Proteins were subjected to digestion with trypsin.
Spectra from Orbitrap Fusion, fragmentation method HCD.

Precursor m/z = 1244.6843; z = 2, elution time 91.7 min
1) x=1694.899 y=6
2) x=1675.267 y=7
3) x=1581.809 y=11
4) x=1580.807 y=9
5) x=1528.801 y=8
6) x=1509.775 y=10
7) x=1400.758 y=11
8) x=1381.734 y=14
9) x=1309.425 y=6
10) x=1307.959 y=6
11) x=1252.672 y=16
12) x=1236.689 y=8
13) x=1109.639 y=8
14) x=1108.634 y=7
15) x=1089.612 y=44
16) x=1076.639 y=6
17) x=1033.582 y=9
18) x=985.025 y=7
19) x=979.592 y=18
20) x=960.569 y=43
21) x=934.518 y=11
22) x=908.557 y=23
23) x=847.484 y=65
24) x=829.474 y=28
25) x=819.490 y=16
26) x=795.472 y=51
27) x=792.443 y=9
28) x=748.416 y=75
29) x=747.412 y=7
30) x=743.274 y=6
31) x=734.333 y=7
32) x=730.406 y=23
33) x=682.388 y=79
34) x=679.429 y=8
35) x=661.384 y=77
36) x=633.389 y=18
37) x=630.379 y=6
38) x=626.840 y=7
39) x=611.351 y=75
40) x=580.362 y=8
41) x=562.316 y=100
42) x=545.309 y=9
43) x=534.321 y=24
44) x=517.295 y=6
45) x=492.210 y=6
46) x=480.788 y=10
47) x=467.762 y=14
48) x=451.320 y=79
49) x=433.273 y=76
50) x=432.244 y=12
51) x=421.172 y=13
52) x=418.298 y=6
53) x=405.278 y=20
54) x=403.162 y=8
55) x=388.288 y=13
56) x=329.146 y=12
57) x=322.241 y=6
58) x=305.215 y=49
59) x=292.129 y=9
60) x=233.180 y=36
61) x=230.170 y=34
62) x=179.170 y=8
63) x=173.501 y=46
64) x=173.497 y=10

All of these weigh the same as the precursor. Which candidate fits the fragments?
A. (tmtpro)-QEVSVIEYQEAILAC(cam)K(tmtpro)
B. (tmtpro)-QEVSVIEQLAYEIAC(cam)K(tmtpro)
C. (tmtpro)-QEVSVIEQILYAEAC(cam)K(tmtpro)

A
Compare the matched b and y ions: 19 for A, 12 for B and 11 for C.

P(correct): 99%
Assignments:
- int YQ, 292.129
- whole tag, 305.215
- int QEA, 329.146
- int EYQ-H2O, 403.162
- a1, 405.278
- int EYQ, 421.172
- b1, 433.273
- y1, 451.320
- int YQEA, 492.210
- a2, 534.321
- b2, 562.316
- y2, 611.351
- a3, 633.389
- b3, 661.384
- y3, 682.388
- b4-H2O, 730.406
- b4, 748.416
- y4, 795.472
- a5, 819.490
- b5-H2O, 829.474
- b5, 847.484
- y5, 908.557
- b6, 960.569
- y6, 979.592
- b7, 1089.612
- y7, 1108.634
- y7 iso1, 1109.639
- y8, 1236.689
- b8, 1252.672
- b10, 1509.775
- y10, 1528.801
- b11, 1580.807
- b11 iso1, 1581.809
Likely also present: (tmtpro)-ETGTVAAVILVHC(cam)GQLSDSEEQSLQVVEK(tmtpro), 3+, precursor 1245.66. Ions: y2 580.362, y3 679.429, b5 792.443, b7 934.518, b8 1033.582